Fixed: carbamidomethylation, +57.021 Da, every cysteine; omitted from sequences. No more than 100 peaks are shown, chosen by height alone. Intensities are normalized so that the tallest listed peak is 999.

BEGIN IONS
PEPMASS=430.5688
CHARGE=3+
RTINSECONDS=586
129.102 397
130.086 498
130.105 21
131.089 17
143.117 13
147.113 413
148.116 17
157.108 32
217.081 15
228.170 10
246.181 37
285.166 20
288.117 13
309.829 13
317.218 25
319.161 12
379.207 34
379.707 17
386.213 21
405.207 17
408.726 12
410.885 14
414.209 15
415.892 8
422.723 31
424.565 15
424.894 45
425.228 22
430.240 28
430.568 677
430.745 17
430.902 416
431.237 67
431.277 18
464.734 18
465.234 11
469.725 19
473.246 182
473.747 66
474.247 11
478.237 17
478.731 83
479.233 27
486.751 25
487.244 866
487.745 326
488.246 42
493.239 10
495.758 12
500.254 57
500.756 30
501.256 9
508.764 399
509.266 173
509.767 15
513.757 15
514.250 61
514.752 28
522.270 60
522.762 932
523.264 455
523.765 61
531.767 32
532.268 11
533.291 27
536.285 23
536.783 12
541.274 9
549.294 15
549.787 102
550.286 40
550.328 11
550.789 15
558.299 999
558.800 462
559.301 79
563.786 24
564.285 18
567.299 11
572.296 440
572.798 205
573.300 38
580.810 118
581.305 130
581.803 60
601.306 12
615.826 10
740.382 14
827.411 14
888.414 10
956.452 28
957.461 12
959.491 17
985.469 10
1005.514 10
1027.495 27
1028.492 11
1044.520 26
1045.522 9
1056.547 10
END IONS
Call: RQTNTRSEAVK, near certain
Chemical formula: C51H92N20O19
Mass error: -0.1 ppm
Bond coverage: 10 of 10
Source protein: RE1-silencing transcription factor-like isoform X4 (LOC113493546, A0A7E5VGK3)
Species: Trichoplusia ni
Neutral mass: 1288.685 Da
Order not shown by the fragments: none
Identified fragments: 129.102 is y(1)-H2O, 130.086 is y(1)-NH3, 130.105 is y(1)-H2O M+1, 131.089 is y(1)-NH3 M+1, 147.113 is y(1), 148.116 is y(1) M+1, 217.081 is int(SE), 228.170 is y(2)-H2O, 246.181 is y(2), 285.166 is b(2), 288.117 is int(SEA), 317.218 is y(3), 379.207 is b(6)++, 379.707 is b(6)++ M+1, 386.213 is b(3), 414.209 is b(7)-NH3++, 422.723 is b(7)++, 424.565 is precursor-H2O+++, 424.894 is precursor-NH3+++, 425.228 is precursor-NH3+++ M+1, 430.568 is precursor+++, 430.902 is precursor+++ M+1, 431.237 is precursor+++ M+2, 473.246 is int(TNTR), 474.247 is int(TNTR) M+1, 478.237 is b(8)-H2O++, 478.731 is b(8)-NH3++, 479.233 is b(8)-NH3++ M+1, 487.244 is b(8)++, 487.745 is b(8)++ M+1, 488.246 is b(8)++ M+2, 500.254 is b(4), 501.256 is b(4) M+1, 513.757 is b(9)-H2O++, 514.250 is b(9)-NH3++, 514.752 is b(9)-NH3++ M+1, 522.762 is b(9)++, 523.264 is b(9)++ M+1, 523.765 is b(9)++ M+2, 533.291 is y(5), 558.299 is y(10)-H2O++, 558.800 is y(10)-H2O++ M+1, 559.301 is y(10)-H2O++ M+2, 563.786 is b(10)-NH3++, 564.285 is b(10)-NH3++ M+1, 567.299 is y(10)++, 572.296 is b(10)++, 572.798 is b(10)++ M+1, 573.300 is b(10)++ M+2, 601.306 is b(5), 740.382 is b(6)-NH3, 827.411 is b(7)-NH3, 956.452 is b(8)-NH3, 957.461 is b(8)-NH3 M+1, 1027.495 is b(9)-NH3, 1028.492 is b(9)-NH3 M+1, 1044.520 is b(9), 1045.522 is b(9) M+1

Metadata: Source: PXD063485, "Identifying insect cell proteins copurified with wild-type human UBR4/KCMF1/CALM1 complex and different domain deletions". Source organism: Trichoplusia ni. Experimental condition: strain: High Five cells; material: purified recombinant human UBR4/KCMF1/CALM1 complex with copurified insect proteins; extract: HisTrap affinity and size-exclusion purification. Digestion protease: trypsin. The mass spectrometer used was Orbitrap Exploris 480, with HCD as the fragmentation method.